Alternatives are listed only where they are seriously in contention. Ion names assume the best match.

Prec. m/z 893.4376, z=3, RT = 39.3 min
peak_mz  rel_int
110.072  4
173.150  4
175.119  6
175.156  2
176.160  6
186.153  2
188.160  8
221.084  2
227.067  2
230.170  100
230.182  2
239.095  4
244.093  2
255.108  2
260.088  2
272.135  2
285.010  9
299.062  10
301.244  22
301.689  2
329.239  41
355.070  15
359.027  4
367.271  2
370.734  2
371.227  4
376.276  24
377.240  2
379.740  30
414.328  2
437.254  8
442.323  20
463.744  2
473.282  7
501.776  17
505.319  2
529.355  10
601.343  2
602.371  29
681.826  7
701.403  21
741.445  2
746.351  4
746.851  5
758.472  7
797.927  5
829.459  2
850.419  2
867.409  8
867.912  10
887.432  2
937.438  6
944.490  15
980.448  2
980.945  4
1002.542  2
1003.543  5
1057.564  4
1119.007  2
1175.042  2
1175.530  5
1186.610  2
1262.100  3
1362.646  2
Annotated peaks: {"tag ion": 230.170, "int. DQ": 244.093, "int. SGD": 260.088, "int. DR": 272.135, "a1+": 301.244, "y3++": 301.689, "b1+": 329.239, "y4-H2O++": 370.734, "y4-NH3++": 371.227, "y1+": 376.276, "y4++": 379.740, "a2+": 414.328, "y5++": 437.254, "b2+": 442.323, "y6++": 501.776, "y2+": 505.319, "b3+": 529.355, "y3+": 602.371, "y9++": 681.826, "b5+": 701.403, "y4-NH3+": 741.445, "y10++": 746.351, "y10++ M+1": 746.851, "y4+": 758.472, "b6+": 829.459, "y12++": 867.409, "y12++ M+1": 867.912, "p-NH3+++": 887.432, "b7+": 944.490, "y14-NH3++": 980.448, "y14-NH3++ M+1": 980.945, "y6+": 1002.542, "y6+ M+1": 1003.543, "b8+": 1057.564, "y18++": 1175.042, "b9+": 1186.610, "y9+": 1362.646}
Leading candidate: (tmt)-VISGDQDLEENMDEDRPEK(tmt) selected as M+1
Confidence: 85%
Competing matches: none
PTMs: a TMT 6/10/11-plex tag on the N-terminus and a TMT 6/10/11-plex tag on K19; Chemical formula: C105[13C]8H183N27[15N]2O43S; Monoisotopic mass: 2676.2954 Da; Matched intensity: 78%; Source protein: NudC domain-containing protein 1 (Nudcd1, Q6PIP5); Location: 252-270; Residues whose order the peaks leave open: G4-D5, N11-D13

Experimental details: Organism of origin: Mus musculus. The sample: strain: C57BL/6 background; material: tibialis anterior muscle; health: mixed: healthy and Duchenne muscular dystrophy models; time: 80 weeks of age; multiplexed genotypes: wild type, mdx, mdx52 (3 mice each); fraction: IEF fraction 09. Proteins were proteolysed with trypsin. Mass spectrometer: Q Exactive. Fragmentation method: HCD.